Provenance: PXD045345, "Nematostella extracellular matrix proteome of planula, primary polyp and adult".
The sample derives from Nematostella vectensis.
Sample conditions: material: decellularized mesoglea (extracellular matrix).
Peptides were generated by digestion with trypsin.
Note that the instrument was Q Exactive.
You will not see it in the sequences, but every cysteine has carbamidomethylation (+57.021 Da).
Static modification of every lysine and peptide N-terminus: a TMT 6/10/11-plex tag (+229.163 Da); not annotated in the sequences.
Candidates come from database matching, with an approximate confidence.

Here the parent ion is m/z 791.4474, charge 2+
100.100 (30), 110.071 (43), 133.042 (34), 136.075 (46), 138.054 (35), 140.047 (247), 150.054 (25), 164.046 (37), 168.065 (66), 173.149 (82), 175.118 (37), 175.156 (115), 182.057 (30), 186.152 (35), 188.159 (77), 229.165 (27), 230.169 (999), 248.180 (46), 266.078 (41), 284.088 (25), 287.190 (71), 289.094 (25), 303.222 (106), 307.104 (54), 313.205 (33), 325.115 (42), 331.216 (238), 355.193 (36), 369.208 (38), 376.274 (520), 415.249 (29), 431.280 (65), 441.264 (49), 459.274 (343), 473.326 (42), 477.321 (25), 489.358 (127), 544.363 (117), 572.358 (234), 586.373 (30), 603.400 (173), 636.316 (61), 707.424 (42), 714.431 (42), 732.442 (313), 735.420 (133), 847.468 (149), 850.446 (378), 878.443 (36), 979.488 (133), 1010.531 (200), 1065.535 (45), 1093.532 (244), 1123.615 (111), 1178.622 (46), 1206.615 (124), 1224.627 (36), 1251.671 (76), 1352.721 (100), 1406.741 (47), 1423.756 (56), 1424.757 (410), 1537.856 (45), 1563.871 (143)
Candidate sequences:
* TQLYDENIK (confidence 99%)
Elemental formula: C65[13C]8H118N14[15N]2O22
Theoretical neutral mass: 1580.8816 Da
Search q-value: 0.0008
Protein: GOLD domain-containing protein (NEMVEDRAFT_v1g171497, A7SK51)
Order not fixed by the main ion series: none
Peak labels: [(376.274, "y1"), (489.358, "y2"), (603.400, "y3"), (732.442, "y4"), (847.468, "y5"), (1010.531, "y6"), (1123.615, "y7"), (1251.671, "y8"), (331.216, "b1"), (459.274, "b2"), (572.358, "b3"), (735.420, "b4"), (850.446, "b5"), (979.488, "b6"), (1093.532, "b7"), (1206.615, "b8"), (586.373, "y3-NH3"), (714.431, "y4-H2O"), (441.264, "b2-H2O"), (303.222, "a1"), (431.280, "a2"), (544.363, "a3"), (707.424, "a4"), (1065.535, "a7"), (1178.622, "a8"), (136.075, "imm. Y"), (230.169, "whole tag")]